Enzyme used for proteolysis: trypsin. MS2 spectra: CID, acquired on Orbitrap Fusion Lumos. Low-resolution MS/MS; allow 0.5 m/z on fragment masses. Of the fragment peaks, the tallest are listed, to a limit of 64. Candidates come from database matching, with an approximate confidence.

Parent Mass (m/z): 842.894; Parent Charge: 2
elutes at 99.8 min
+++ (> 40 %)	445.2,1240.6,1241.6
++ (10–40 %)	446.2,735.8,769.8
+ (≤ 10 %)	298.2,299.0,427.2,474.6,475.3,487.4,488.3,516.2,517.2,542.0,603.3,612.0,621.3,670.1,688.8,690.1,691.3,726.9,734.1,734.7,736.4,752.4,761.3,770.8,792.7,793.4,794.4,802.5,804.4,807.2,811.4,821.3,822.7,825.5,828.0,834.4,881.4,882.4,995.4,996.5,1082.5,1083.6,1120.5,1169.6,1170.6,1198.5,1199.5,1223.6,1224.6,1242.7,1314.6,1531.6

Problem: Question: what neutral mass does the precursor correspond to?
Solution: 1683.773 Da, i.e. (m/z − 1.00728) × 2.

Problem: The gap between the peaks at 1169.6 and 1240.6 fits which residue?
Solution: Between the peaks lies a gap of 71.0, matching alanine (A), for which the residue mass is 71.0.

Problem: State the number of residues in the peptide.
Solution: It contains 15 residues.

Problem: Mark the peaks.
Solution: 445.2 is y4; 516.2 is y5; 603.3 is y6; 804.4 is y8; 1198.5 is y12; 487.4 is b3; 881.4 is b7; 995.4 is b8; 1082.5 is b9; 1169.6 is b10; 1240.6 is b11; 446.2 is y4 iso1; 488.3 is b3 iso1; 517.2 is y5 iso1

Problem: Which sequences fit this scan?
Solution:
1. (+229.16)-AADPPAENSSAPEAE: 99%